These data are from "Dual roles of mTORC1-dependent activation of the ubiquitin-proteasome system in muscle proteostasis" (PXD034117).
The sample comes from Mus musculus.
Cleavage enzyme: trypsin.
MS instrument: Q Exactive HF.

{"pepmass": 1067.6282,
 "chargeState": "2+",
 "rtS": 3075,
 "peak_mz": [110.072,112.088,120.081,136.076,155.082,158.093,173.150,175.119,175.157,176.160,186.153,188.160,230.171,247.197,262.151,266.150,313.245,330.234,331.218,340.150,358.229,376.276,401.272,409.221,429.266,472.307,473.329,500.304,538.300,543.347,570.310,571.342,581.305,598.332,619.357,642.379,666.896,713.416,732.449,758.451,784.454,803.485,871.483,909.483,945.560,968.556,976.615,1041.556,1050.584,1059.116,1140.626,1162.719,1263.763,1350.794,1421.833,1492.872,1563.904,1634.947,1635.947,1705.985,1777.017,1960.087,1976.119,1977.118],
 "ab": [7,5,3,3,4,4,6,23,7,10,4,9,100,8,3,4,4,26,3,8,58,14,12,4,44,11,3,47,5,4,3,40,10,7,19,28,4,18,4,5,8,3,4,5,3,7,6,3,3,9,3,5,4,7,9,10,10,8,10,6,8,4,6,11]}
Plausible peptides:
1. (+229.16)-QAAAAAASTSVK(+229.16)PIFSR - very high, 99%
Elemental formula: C89[13C]8H162N24[15N]2O27
Precursor error: +5.0 ppm
Share of listed intensity explained: 78%
Backbone bonds with an ion: 14 of 16
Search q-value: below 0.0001
Species: Mus musculus
Neutral mass: 2133.242 Da
Matched peaks: 112.088 imm(R-NH3), 120.081 imm(F), 158.093 y1-NH3, 175.119 y1, 230.171 intact tag, 262.151 y2, 330.234 a1, 358.229 b1, 401.272 a2, 409.221 y3, 429.266 b2, 472.307 a3, 500.304 b3, 543.347 a4, 571.342 b4, 619.357 y5, 642.379 b5, 666.896 y10-H2O++, 713.416 b6, 758.451 b12++, 784.454 b7, 871.483 b8, 976.615 y6, 1041.556 b10-H2O, 1059.116 p-NH3++, 1140.626 b11-H2O, 1162.719 y8, 1263.763 y9, 1350.794 y10, 1421.833 y11, 1492.872 y12, 1563.904 y13, 1634.947 y14, 1635.947 y14 M+1, 1705.985 y15, 1777.017 y16